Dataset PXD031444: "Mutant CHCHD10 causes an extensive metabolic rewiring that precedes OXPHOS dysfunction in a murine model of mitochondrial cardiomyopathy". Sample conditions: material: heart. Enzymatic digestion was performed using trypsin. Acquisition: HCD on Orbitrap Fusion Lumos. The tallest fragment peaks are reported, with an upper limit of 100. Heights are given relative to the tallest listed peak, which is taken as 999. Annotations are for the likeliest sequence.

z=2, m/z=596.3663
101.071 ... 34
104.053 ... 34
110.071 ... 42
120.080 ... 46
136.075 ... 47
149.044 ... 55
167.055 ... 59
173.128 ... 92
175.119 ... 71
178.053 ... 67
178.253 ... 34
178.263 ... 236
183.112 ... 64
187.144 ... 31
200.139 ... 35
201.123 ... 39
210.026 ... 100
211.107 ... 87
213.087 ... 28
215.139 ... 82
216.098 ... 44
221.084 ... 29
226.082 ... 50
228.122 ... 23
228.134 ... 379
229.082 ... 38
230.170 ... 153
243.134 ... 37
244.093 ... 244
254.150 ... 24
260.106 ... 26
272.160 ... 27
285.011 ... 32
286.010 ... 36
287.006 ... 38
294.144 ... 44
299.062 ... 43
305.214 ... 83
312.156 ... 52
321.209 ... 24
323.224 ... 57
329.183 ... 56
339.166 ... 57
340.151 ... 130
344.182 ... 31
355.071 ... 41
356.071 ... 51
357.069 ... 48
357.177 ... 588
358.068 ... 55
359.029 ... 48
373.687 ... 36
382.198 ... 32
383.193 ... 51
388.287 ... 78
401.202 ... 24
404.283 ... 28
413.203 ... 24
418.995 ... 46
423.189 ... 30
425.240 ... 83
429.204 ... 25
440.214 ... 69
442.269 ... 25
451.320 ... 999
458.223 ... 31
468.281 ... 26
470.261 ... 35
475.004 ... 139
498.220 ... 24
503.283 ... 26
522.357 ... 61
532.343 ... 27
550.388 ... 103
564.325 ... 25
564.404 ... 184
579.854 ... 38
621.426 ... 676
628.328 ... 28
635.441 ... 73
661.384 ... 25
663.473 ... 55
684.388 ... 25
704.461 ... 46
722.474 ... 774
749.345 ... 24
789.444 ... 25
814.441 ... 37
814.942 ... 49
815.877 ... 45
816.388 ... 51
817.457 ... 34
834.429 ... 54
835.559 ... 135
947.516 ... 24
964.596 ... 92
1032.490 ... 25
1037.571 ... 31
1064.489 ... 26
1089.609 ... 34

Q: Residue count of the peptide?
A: It contains 8 residues.

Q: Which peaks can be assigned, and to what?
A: y1 451.320 | y2 564.404 | y3 621.426 | y4 722.474 | y5 835.559 | y6 964.596 | b2 228.134 | b3 357.177 | b4 470.261 | b6 628.328 | y4-H2O 704.461 | b2-NH3 211.107 | b3-H2O 339.166 | b3-NH3 340.151 | a2 200.139 | a3 329.183 | a4 442.269 | internal LT-CO 187.144 | internal LT 215.139 | internal NE-CO 216.098 | internal NE-H2O 226.082 | internal EL 243.134 | internal NE 244.093 | internal LTG-H2O 254.150 | internal LTG 272.160 | internal ELT 344.182 | internal ELTG 401.202 | internal NELT 458.223 | whole tag 305.214

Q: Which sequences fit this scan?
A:
#1 INELTGIK(tmtpro): 0.99

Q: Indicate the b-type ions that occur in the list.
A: b2, b3, b4 and b6.

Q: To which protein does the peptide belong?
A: 26S proteasome regulatory subunit 7 (Psmc2, P46471), residues 59 to 66.